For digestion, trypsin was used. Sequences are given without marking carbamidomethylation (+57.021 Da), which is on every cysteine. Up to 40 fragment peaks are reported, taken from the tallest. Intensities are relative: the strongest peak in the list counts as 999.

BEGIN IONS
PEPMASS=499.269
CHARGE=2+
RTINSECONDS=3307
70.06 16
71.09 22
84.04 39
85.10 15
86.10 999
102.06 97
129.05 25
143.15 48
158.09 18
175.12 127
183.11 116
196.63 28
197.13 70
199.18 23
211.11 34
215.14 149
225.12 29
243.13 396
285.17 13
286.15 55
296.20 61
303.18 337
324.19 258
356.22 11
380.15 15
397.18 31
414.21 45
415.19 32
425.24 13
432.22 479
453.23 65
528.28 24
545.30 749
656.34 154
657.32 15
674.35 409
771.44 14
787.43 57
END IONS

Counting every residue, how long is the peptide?
Residues: 8.

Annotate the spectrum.
86.10 = Imm-L/I, 545.30 = y4, 432.22 = y3, 674.35 = y5, 243.13 = int. LE, 303.18 = y2, 324.19 = b3, 656.34 = y5-H2O, 215.14 = int. LE-CO, 175.12 = y1, 183.11 = a2, 102.06 = Imm-E, 453.23 = b4, 296.20 = a3, 787.43 = y6, 286.15 = y2-NH3, 414.21 = y3-H2O, 84.04 = a1, 211.11 = b2, 415.19 = y3-NH3, 225.12 = int. LE-H2O, 528.28 = y4-NH3, 158.09 = y1-NH3, 657.32 = y5-NH3, 285.17 = y2-H2O

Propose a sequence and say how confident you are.
(pyro)-QVLEIEQR
Certainty: confident

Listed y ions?
y1, y2, y3, y4, y5 and y6.

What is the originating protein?
Hyaluronan/mRNA-binding protein domain-containing protein (SMACR_05296, A0A8S8ZNC7), residues 246 to 253.